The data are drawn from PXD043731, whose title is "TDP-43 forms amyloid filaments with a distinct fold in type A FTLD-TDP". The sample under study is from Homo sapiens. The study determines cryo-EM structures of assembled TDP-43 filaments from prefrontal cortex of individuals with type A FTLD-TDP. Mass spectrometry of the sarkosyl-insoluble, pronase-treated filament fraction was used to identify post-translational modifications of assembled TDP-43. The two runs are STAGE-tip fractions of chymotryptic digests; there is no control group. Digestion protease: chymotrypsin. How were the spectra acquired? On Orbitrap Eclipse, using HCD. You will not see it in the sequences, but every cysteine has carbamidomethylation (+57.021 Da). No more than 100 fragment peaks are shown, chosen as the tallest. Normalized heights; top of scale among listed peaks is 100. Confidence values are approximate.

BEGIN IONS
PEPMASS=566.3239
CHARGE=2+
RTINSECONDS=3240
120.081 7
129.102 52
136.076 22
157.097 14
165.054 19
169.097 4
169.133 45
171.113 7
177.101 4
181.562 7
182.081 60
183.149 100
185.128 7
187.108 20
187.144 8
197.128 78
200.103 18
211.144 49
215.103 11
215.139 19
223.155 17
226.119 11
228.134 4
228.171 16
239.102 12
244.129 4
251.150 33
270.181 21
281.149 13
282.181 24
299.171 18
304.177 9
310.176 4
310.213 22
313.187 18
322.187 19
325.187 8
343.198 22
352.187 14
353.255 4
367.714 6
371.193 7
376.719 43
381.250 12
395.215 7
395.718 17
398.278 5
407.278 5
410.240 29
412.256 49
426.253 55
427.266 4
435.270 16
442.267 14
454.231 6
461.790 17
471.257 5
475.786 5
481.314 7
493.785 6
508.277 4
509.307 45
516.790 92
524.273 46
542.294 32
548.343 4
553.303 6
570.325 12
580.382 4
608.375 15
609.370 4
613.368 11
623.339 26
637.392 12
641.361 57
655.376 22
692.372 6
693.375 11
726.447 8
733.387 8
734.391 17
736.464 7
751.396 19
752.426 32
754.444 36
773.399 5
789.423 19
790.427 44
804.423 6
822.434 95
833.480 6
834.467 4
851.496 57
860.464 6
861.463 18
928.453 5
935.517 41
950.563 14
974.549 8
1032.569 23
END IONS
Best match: VPIAQVKDVY
Reliability: 99%
Formula: C53H86N12O15
Precursor mass error: -0.3 ppm
Intensity explained: 61%
Protein: Transmembrane glycoprotein NMB (GPNMB, Q14956)
Organism: Homo sapiens
Measured neutral mass: 1130.633 Da
Order taken from the database: none
Matched peaks: 182.08 y1, 281.15 y2, 524.27 y4, 623.34 y5, 751.40 y6, 822.43 y7, 935.52 y8, 1032.57 y9, 516.79 y9²⁺, 197.13 b2, 310.21 b3, 381.25 b4, 509.31 b5, 608.38 b6, 736.46 b7, 851.50 b8, 426.25 b8²⁺, 950.56 b9, 475.79 b9²⁺, 733.39 y6-H2O, 804.42 y7-H2O, 508.28 y9-NH3²⁺, 833.48 b8-H2O, 834.47 b8-NH3, 169.13 a2, 353.26 a4, 481.31 a5, 580.38 a6, 183.15 int PI-CO, 185.13 int IA, 187.11 int DV-CO, 200.10 int AQ, 211.14 int PI, 215.10 int DV, 228.13 int QV, 228.17 int VK, 244.13 int KD, 282.18 int PIA, 299.17 int AQV, 313.19 int IAQ, 343.20 int VKD, 410.24 int PIAQ, 412.26 int IAQV, 427.27 int AQVK, 442.27 int VKDV, 471.26 int QVKD, 136.08 immonium Y